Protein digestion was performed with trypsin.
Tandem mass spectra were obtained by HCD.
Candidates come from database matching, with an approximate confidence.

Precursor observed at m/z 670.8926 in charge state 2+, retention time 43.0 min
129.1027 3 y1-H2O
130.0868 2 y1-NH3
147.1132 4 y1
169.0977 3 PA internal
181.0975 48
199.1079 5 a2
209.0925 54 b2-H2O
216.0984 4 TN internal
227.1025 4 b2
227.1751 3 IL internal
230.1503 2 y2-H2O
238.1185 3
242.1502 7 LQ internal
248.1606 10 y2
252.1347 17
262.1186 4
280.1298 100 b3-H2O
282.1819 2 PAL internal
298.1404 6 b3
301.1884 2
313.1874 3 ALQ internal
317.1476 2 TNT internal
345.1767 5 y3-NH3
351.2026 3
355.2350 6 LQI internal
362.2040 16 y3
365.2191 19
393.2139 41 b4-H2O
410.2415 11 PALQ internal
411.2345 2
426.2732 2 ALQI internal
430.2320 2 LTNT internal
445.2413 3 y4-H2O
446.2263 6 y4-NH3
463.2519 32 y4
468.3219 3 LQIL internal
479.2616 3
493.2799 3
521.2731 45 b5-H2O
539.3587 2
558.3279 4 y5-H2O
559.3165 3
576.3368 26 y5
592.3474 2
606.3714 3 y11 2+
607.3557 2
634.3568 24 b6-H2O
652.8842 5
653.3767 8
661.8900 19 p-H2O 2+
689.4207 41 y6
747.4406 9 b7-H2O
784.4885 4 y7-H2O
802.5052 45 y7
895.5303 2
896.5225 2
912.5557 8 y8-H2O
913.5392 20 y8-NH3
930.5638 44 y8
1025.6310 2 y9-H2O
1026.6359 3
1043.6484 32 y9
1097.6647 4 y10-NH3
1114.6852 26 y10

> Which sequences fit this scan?
[Acetyl]-SPALQILLTNTK (almost certain)

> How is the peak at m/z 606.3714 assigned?
The m/z 606.3714 peak is y11 2+, meaning the last 11 residues (PALQILLTNTK), charge 2+.

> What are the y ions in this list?
y1, y2, y3, y4, y5, y6, y7, y8, y9, y10 and y11.

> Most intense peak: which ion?
m/z 280.1298 is due to b3-H2O, that is, the first 3 residues (SPA), charge 1+ after loss of water.